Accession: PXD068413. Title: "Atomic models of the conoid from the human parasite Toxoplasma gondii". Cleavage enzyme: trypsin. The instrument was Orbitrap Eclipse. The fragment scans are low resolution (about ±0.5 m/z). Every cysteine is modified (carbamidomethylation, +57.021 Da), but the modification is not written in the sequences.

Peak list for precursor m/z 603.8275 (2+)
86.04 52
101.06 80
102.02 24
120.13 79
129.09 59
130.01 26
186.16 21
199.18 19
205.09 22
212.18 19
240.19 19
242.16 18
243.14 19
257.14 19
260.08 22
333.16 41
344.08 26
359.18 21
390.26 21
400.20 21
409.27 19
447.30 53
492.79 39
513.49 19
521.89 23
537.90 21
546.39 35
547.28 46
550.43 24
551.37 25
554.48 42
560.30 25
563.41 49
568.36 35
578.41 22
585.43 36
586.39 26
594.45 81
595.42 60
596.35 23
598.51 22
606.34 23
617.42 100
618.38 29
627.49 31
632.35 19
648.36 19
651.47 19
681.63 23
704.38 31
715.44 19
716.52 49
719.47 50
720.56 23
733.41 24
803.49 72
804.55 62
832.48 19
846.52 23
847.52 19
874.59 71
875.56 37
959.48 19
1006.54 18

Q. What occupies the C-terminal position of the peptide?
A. It is lysine (K).

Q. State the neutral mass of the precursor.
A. Applying (m/z − 1.00728) × 2 yields 1205.640 Da.

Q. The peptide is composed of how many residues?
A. Residue count: 13.

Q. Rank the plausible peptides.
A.
1) FGQASVGLSAAAK - firm

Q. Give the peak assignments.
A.
imm L/I 86.04
y1-H2O+ 129.09
b2+ 205.09
b3+ 333.16
y5+ 447.30
y6+ 560.30
y7+ 617.42
y7+ M+1 618.38
y8+ 716.52
y9+ 803.49
y10+ 874.59
y10+ M+1 875.56

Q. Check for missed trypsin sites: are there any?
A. It has none.

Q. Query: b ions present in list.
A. b2 and b3.